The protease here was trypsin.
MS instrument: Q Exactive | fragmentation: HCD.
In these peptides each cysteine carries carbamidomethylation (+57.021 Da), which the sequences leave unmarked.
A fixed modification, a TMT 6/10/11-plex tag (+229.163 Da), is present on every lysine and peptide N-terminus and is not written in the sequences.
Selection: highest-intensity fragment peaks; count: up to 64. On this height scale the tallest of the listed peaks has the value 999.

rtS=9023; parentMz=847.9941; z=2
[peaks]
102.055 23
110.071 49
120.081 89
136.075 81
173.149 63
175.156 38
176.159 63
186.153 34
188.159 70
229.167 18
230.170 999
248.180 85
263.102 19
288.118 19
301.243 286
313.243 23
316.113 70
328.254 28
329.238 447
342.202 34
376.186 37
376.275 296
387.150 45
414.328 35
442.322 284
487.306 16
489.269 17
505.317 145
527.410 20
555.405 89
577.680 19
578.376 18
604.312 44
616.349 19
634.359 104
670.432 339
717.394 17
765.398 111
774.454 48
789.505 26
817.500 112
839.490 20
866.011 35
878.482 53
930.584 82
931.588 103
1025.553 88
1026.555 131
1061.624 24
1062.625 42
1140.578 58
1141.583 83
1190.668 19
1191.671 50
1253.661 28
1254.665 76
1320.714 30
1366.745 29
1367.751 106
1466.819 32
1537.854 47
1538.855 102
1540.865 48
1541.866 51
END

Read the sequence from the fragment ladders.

Since the precursor at m/z 847.9941 has charge 2+, its neutral mass is 1693.974 Da.

Reading the y ions from the C-terminus, with water plus a proton (19.018) as the start:
y1 376.275: +357.257 = K(+229.16)
y2 505.317: +129.042 = E
y3 634.359: +129.042 = E
y4 765.398: +131.039 = M
y5 878.482: +113.084 = L/I
y6 1025.553: +147.071 = F
y7 1140.578: +115.025 = D
y8 1253.661: +113.083 = L/I
y9 1366.745: +113.084 = L/I
Interval from the last y ion to the full peptide (MH+): 328.24 = V with the terminal +229.16

Reading from the N-terminal end, the b series starts at a proton (1.007):
b1 329.238: +328.231 = V with the terminal +229.16
b2 442.322: +113.084 = L/I
b3 555.405: +113.083 = L/I
b4 670.432: +115.027 = D
b5 817.500: +147.068 = F
b6 930.584: +113.084 = L/I
b7 1061.624: +131.040 = M
b8 1190.668: +129.044 = E
Mass difference, last b ion to MH+ minus H2O: 486.30 = maybe E + K(+229.16); order not shown

The sequence assigned to this spectrum is VLLDFLMEEK, and its computed mass is 1693.973 Da. The steps do not tell L from I, so the letters chosen there are not shown by the ladders.

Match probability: 99%
Peak labels: 230.170 (cleaved tag) | 329.238 (b1) | 670.432 (b4) | 376.275 (y1) | 301.243 (a1) | 442.322 (b2) | 505.317 (y2) | 817.500 (b5) | 765.398 (y4) | 634.359 (y3) | 120.081 (immonium F) | 555.405 (b3) | 1025.553 (y6) | 930.584 (b6) | 1140.578 (y7) | 878.482 (y5) | 376.186 (int. LDF) | 414.328 (a2) | 342.202 (int. LLD) | 1366.745 (y9) | 1253.661 (y8) | 789.505 (a5) | 1061.624 (b7) | 102.055 (immonium E) | 527.410 (a3) | 616.349 (y3-H2O) | 1190.668 (b8) | 263.102 (int. DF) | 489.269 (int. LLDF) | 487.306 (y2-H2O)